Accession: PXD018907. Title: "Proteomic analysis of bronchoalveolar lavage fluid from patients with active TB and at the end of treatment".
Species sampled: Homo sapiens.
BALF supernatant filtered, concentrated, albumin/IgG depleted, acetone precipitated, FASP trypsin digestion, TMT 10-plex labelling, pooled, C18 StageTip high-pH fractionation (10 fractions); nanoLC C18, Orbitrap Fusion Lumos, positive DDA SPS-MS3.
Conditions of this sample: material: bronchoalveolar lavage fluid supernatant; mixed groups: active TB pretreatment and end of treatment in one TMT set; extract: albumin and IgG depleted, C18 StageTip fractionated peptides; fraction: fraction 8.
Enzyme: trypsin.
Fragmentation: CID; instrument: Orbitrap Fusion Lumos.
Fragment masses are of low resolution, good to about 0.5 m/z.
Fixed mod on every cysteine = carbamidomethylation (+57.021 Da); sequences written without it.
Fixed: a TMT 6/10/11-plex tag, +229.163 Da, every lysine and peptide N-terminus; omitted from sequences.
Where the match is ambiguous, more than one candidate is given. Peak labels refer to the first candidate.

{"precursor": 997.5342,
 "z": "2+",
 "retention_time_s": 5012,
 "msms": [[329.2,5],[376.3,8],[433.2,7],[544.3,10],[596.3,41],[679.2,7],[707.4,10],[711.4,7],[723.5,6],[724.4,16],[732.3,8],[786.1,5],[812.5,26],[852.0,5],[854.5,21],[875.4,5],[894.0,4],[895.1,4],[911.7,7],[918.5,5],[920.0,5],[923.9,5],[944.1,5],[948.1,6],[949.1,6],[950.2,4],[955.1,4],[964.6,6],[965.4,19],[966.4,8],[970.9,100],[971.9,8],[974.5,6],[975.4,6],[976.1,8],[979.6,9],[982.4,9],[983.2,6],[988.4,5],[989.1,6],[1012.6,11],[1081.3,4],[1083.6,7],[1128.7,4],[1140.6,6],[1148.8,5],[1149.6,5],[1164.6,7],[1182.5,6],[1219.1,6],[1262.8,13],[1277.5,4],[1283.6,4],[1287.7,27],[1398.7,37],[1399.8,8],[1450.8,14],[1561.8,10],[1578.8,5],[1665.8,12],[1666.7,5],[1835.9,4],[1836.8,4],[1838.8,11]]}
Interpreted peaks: 376.3 (y1), 433.2 (y2), 596.3 (y3), 711.4 (y4), 812.5 (y5), 1012.6 (y7), 1140.6 (y8), 1287.7 (y9), 1450.8 (y10), 1578.8 (y11), 1665.8 (y12), 329.2 (b1), 544.3 (b3), 707.4 (b4), 854.5 (b5), 982.4 (b6), 1083.6 (b7), 1283.6 (b9), 1398.7 (b10), 1561.8 (b11), 964.6 (b6-H2O), 965.4 (b6-NH3), 1164.6 (b8-H2O), 966.4 (b6-NH3 M+1), 983.2 (b6 M+1), 1399.8 (b10 M+1), 1666.7 (y12 M+1)
Assignment: VSQYFQTVTDYGK
Match probability: 0.99
Mods: only the fixed ones | Molecular formula: C86[13C]8H142N18[15N]2O27 | Calculated monoisotopic mass: 1993.0562 Da | Share of listed intensity explained: 51% | Source protein: Apolipoprotein A-II (APOA2, P02652) | Position in protein: 34-46 | Protein's organism: Homo sapiens | Observed mass: 1993.054 Da | Stretches of unproven order: none